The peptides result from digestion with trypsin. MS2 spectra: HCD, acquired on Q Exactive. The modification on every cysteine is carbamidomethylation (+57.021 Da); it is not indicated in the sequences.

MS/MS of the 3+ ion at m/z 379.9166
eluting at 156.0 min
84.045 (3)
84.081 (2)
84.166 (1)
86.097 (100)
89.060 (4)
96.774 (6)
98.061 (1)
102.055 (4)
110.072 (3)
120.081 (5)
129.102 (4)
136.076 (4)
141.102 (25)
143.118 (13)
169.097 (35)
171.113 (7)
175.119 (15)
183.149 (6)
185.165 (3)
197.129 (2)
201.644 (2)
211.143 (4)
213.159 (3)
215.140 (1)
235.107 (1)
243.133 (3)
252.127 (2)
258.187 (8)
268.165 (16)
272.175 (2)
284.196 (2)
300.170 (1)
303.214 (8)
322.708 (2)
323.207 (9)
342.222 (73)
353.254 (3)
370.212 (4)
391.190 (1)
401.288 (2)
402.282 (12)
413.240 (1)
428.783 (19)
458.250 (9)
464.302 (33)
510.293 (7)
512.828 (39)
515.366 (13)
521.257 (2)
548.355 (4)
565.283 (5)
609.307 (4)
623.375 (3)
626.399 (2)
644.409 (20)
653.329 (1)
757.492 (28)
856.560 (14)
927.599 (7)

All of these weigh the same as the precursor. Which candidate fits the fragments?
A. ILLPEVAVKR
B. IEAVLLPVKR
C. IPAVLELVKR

C = IPAVLELVKR. Matching the b and y ions to the spectrum gives 5 for A, 7 for B and 16 for C.

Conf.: 99%
Peak labels: 175.119: y1 +R, 303.214: y2 +K, 402.282: y3 +V, 201.644: y3++, 515.366: y4 +L, 258.187: y4++, 644.409: y5 +E, 322.708: y5++, 757.492: y6 +L, 856.560: y7 +V, 428.783: y7++, 927.599: y8 +A, 464.302: y8++, 512.828: y9++ +P, 342.222: y9+++, 211.143: b2 +IP, 623.375: b6, 626.399: y5-H2O, 183.149: a2, 141.102: int PA-CO, 143.118: int AV-CO, 169.097: int PA, 171.113: int AV, 185.165: int VL-CO, 213.159: int VL, 215.140: int LE-CO, 243.133: int LE, 268.165: int PAV, 284.196: int AVL, 413.240: int AVLE, 510.293: int PAVLE, 84.045: immonium E-H2O, 84.081: immonium K-NH3, 86.097: immonium L/I, 102.055: immonium E